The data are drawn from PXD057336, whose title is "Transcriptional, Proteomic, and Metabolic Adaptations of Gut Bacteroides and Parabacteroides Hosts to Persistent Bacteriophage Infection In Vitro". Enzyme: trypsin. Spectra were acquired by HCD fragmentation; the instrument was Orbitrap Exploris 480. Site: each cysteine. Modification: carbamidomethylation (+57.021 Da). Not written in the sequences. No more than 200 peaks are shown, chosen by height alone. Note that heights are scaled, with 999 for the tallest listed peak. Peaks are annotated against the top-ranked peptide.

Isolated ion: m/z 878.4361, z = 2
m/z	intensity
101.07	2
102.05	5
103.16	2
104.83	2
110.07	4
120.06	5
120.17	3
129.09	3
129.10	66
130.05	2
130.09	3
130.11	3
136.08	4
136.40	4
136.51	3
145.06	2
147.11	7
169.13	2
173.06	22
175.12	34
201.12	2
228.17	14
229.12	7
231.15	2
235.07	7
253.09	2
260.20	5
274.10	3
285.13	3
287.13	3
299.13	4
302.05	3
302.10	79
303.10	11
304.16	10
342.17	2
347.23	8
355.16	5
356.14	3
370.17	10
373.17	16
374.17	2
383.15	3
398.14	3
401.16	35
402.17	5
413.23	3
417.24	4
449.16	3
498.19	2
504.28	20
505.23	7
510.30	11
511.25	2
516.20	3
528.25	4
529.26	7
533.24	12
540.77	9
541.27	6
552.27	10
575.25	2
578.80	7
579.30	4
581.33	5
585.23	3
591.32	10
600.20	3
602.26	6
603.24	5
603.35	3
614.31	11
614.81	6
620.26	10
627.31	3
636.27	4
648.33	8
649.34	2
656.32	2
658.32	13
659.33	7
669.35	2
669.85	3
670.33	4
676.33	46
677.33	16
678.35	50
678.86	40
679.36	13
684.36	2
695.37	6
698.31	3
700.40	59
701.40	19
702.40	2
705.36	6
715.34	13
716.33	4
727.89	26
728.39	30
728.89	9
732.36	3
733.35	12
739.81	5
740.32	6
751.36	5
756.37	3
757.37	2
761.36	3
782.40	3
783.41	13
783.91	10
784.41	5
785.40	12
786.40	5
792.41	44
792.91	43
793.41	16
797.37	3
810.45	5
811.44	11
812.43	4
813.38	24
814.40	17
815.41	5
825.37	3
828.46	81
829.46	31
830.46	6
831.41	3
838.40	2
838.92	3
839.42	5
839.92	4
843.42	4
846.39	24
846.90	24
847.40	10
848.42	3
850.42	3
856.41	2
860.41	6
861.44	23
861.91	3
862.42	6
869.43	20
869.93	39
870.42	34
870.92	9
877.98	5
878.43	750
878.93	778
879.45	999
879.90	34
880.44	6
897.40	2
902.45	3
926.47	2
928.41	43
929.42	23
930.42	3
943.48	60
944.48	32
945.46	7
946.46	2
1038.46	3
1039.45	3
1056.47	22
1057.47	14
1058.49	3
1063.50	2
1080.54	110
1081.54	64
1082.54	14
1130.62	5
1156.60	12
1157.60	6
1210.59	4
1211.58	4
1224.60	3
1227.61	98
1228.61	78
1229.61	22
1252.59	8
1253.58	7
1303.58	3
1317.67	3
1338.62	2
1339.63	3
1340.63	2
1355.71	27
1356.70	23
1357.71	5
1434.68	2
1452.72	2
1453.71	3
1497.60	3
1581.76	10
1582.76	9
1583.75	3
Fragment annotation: 175.12 [y1+], 304.16 [y2+], 417.24 [y3+], 504.28 [y4+], 603.35 [y5+], 700.40 [y6+], 828.46 [y7+], 943.48 [y8+], 1080.54 [y9+], 540.77 [y9++], 1227.61 [y10+], 614.31 [y10++], 1355.71 [y11+], 678.35 [y11++], 727.89 [y12++], 792.41 [y13++], 173.06 [b2+], 302.10 [b3+], 401.16 [b4+], 529.26 [b5+], 676.33 [b6+], 813.38 [b7+], 928.41 [b8+], 1056.47 [b9+], 1252.59 [b11+], 1339.63 [b12+], 1452.72 [b13+], 1581.76 [b14+], 287.13 [y2-NH3+], 810.45 [y7-H2O+], 811.44 [y7-NH3+], 1210.59 [y10-NH3+], 669.35 [y11-H2O++], 669.85 [y11-NH3++], 783.41 [y13-H2O++], 383.15 [b4-H2O+], 511.25 [b5-H2O+], 658.32 [b6-H2O+], 1038.46 [b9-H2O+], 1039.45 [b9-NH3+], 145.06 [a2+], 274.10 [a3+], 373.17 [a4+], 648.33 [a6+], 785.40 [a7+], 1224.60 [a11+], 869.43 [parent-H2O++], 869.93 [parent-NH3++], 878.43 [parent++], 201.12 [int. SI], 228.17 [int. VK], 229.12 [int. EV], 253.09 [int. HD], 285.13 [int. FH], 413.23 [int. KFH], 528.25 [int. KFHD], 101.07 [Imm-Q], 102.05 [Imm-E], 110.07 [Imm-H], 303.10 [b3+ iso1], 374.17 [a4+ iso1], 402.17 [b4+ iso1], 541.27 [y9++ iso1], 614.81 [y10++ iso1], 659.33 [b6-H2O+ iso1], 677.33 [b6+ iso1], 678.86 [y11++ iso1], 679.36 [y11++ iso2], 701.40 [y6+ iso1], 728.39 [y12++ iso1], 728.89 [y12++ iso2], 783.91 [y13-H2O++ iso1], 784.41 [y13-H2O++ iso2], 786.40 [a7+ iso1], 792.91 [y13++ iso1], 793.41 [y13++ iso2], 829.46 [y7+ iso1], 830.46 [y7+ iso2], 870.42 [parent-NH3++ iso1], 878.93 [parent++ iso1], 929.42 [b8+ iso1], 930.42 [b8+ iso2], 944.48 [y8+ iso1], 1057.47 [b9+ iso1], 1081.54 [y9+ iso1], 1082.54 [y9+ iso2], 1228.61 [y10+ iso1], 1229.61 [y10+ iso2], 1340.63 [b12+ iso1], 1356.70 [y11+ iso1], 1357.71 [y11+ iso2], 1453.71 [b13+ iso1], 1582.76 [b14+ iso1], 1583.75 [b14+ iso2]
Putative peptide: GDEVKFHDQPVSIER
Posterior probability: 99%
Close rivals: n/a
Mods: none
Precursor mass error: -0.6 ppm
Backbone bonds with an ion: 13 of 14
Residues the ladder does not order: G1-D2